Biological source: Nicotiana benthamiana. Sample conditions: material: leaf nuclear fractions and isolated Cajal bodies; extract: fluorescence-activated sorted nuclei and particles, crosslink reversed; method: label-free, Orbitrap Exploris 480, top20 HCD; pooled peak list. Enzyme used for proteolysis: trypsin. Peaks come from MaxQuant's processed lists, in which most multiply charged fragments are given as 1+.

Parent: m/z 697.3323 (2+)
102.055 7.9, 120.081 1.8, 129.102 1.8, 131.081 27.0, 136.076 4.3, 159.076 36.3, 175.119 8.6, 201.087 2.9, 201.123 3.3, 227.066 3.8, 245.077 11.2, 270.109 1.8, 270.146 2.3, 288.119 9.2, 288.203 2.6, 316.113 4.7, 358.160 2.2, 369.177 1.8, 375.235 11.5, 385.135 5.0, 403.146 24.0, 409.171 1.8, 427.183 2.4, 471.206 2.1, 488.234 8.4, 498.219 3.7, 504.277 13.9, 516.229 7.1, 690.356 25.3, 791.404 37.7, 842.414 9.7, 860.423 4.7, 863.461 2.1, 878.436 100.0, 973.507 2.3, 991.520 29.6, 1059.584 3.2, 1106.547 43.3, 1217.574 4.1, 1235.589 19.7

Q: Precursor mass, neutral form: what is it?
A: That works out to 1392.650 Da: (m/z − 1.00728) × 2.

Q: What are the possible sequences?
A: SAEDLSTWESIR
Match probability: 99%

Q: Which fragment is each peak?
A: 175.119 [y1], 288.203 [y2], 375.235 [y3], 504.277 [y4], 690.356 [y5], 791.404 [y6], 878.436 [y7], 991.520 [y8], 1106.547 [y9], 1235.589 [y10], 159.076 [b2], 288.119 [b3], 403.146 [b4], 516.229 [b5], 860.423 [y7-H2O], 973.507 [y8-H2O], 1217.574 [y10-H2O], 270.109 [b3-H2O], 385.135 [b4-H2O], 498.219 [b5-H2O], 131.081 [a2], 488.234 [a5], 201.087 [int. AE], 201.123 [int. LS], 227.066 [int. ED-H2O], 245.077 [int. ED], 316.113 [int. AED], 358.160 [int. EDL], 102.055 [imm E]

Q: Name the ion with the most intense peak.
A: Peak m/z 878.436 -> y7: the last 7 residues (STWESIR), charge 1+.

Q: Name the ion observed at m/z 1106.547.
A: Assignment for m/z 1106.547: y9, i.e. the last 9 residues (DLSTWESIR), charge 1+.